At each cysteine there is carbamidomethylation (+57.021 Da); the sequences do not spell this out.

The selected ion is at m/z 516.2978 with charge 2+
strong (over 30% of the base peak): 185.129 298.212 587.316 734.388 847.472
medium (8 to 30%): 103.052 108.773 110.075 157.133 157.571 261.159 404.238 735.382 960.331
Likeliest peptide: LALFAPGQSK
Confidence: likely, 80%
Other contenders: anything else - long shot, 20%
Observed mass: 1030.581 Da
What each peak is: y6 = 587.316; y7 +F = 734.388; y8 +L = 847.472; b2 +LA = 185.129; b3 +L = 298.212; a2 = 157.133; internal LF = 261.159

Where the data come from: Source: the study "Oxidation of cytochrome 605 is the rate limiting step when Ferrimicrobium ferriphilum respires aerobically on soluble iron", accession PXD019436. Species: Ferrimicrobium acidiphilum DSM 19497. Conditions of this sample: strain: DSM 19497; material: cells. Digest: trypsin. Tandem mass spectra were obtained on Orbitrap Fusion by means of HCD fragmentation.